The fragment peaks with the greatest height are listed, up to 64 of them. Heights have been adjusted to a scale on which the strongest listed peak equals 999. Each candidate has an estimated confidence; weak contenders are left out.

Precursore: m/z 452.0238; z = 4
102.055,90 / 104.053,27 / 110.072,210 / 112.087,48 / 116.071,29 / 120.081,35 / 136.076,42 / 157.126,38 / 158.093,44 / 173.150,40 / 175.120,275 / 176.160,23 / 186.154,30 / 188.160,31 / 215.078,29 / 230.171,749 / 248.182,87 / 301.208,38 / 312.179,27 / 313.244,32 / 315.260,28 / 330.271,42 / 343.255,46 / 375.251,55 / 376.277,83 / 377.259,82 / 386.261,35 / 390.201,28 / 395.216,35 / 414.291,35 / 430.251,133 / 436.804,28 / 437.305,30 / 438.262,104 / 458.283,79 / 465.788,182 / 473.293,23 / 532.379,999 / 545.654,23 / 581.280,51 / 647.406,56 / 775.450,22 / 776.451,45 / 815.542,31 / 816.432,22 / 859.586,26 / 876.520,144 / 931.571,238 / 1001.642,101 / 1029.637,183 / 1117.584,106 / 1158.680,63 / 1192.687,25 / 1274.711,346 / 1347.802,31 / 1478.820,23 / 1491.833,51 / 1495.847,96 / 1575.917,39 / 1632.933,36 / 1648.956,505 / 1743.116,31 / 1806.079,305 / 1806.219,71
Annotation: 175.120 -> y1 +R, 532.379 -> y2 +K(tmt), 647.406 -> y3 +D, 776.451 -> y4 +E, 438.262 -> y5++ +V, 1347.802 -> y7 +K(tmt)D, 343.255 -> b1 +(tmt)-I, 458.283 -> b2 +D, 815.542 -> b3 +K(tmt), 465.788 -> b4++ +D, 1029.637 -> b5 +V, 1158.680 -> b6 +E, 158.093 -> y1-NH3, 315.260 -> a1, 1001.642 -> a5, 102.055 -> immonium E, 112.087 -> immonium R-NH3, 230.171 -> intact tag
Putative IDs:
  (tmt)-IDK(tmt)DVEDK(tmt)R: 99%
Modifications: a TMT 6/10/11-plex tag on the N-terminus, a TMT 6/10/11-plex tag on K3 and a TMT 6/10/11-plex tag on K8
Elemental formula: C70[13C]12H140N17[15N]3O24
Monoisotopic mass: 1804.0663 Da
Precursor error: -0.1 ppm
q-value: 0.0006
From protein: Protein aurora borealis (BORA, Q6PGQ7)
Position in protein: 88-96
Measured neutral mass: 1804.066 Da

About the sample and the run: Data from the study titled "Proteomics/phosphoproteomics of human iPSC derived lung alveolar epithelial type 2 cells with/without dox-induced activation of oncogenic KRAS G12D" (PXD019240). The sample derives from Homo sapiens. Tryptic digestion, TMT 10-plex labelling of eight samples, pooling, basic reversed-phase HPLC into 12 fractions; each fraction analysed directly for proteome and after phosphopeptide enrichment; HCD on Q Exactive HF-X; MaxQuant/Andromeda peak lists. Recorded for this sample: strain: iPSC line with NKX2-1 GFP and SFTPC tdTomato reporters; material: iPSC-derived alveolar epithelial type 2 cells; genotype: doxycycline-inducible KRAS G12D in AAVS1; extract: whole proteome; tmt mix: doxycycline vs vehicle. The protease used was trypsin. Spectra were acquired on Q Exactive HF-X. Multiply charged fragments may be listed at their singly charged m/z, since the data were charge-deconvoluted.